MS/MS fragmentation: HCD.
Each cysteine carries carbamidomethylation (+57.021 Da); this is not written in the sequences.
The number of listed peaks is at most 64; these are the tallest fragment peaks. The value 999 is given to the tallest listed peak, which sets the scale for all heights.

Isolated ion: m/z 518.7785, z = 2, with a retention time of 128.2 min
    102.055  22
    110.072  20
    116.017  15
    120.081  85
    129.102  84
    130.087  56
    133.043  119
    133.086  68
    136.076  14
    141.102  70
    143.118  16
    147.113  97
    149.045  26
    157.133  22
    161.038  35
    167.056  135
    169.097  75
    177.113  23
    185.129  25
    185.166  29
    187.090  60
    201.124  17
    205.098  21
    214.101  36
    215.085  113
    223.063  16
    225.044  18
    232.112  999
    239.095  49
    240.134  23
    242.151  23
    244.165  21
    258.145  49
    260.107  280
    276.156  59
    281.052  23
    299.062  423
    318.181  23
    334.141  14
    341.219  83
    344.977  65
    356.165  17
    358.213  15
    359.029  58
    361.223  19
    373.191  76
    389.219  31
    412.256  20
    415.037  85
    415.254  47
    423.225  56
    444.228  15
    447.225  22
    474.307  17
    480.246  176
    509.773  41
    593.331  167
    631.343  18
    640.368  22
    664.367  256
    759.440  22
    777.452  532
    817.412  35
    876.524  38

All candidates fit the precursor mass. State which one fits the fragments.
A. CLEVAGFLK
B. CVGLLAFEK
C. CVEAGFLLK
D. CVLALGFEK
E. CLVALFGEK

(D)
Matched fragment ions of the b and y series: 2 for A, 6 for B, 4 for C, 11 for D and 8 for E.

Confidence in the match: 0.99
Annotation: E immonium (102.055), F immonium (120.081), y1-H2O (129.102), y1-NH3 (130.087), a1 (133.043), y1 (147.113), int. LA-CO (157.133), int. LA (185.129), int. GF (205.098), a2 (232.112), int. ALG (242.151), y2-H2O (258.145), b2 (260.107), y2 (276.156), int. LGF (318.181), int. GFE (334.141), b3 (373.191), int. ALGF (389.219), y3 (423.225), b4 (444.228), int. LGFE (447.225), y4 (480.246), precursor-H2O²⁺ (509.773), y5 (593.331), y6 (664.367), y7-H2O (759.440), y7 (777.452), y8 (876.524)